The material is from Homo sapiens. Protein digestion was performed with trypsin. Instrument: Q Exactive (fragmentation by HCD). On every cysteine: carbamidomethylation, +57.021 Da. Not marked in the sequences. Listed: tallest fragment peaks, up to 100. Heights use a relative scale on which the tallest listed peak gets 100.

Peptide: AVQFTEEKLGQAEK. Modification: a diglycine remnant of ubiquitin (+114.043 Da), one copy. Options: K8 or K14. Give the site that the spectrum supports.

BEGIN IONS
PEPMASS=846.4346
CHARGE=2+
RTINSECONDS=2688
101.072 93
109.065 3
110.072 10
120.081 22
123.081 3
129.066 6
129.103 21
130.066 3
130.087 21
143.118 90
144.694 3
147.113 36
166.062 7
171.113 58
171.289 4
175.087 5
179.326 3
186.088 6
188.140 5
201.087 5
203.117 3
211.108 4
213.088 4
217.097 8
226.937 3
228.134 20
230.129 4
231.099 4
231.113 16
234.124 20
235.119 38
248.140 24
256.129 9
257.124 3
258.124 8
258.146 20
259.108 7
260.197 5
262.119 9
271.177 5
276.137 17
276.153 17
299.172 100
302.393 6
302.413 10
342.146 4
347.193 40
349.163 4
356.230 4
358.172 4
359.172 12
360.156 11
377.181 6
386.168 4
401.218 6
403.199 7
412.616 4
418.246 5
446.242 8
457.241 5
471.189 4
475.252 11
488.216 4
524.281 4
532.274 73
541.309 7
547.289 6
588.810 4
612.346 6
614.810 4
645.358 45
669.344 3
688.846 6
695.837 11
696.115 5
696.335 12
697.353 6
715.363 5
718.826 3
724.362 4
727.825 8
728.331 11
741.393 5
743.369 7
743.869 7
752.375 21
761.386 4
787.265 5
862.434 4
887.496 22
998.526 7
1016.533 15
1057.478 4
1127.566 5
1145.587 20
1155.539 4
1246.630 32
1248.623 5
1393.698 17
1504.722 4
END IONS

Ion evidence (y3 at 347.193, y5 at 532.274 and y6 at 645.358) fits K8, not K14. Answer: K8 (AVQFTEEK(gg)LGQAEK).

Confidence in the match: 99%
Peak annotations:
101.072,immonium Q
120.081,immonium F
129.103,y1-H2O
130.087,y1-NH3
143.118,a2
147.113,y1
171.113,b2
186.088,GQ internal
201.087,AE internal
213.088,TE-H2O internal
228.134,VQ internal
231.099,TE internal
248.140,QF-CO internal
257.124,GQA internal
258.146,y2-H2O
271.177,a3
276.137,QF internal
276.153,y2
299.172,b3
347.193,y3
356.230,K(gg)L internal
359.172,QFT-H2O internal
377.181,QFT internal
386.168,GQAE internal
418.246,a4
446.242,b4
457.241,y4-H2O
475.252,y4
532.274,y5
541.309,K(gg)LGQ internal
547.289,b5
614.810,y10-H2O(2+)
645.358,y6
688.846,y11-NH3(2+)
697.353,y11(2+)
752.375,y12-H2O(2+)
761.386,y12(2+)
887.496,y7
998.526,y8-H2O
1016.533,y8
1127.566,y9-H2O
1145.587,y9
1246.630,y10
1393.698,y11
1504.722,y12-NH3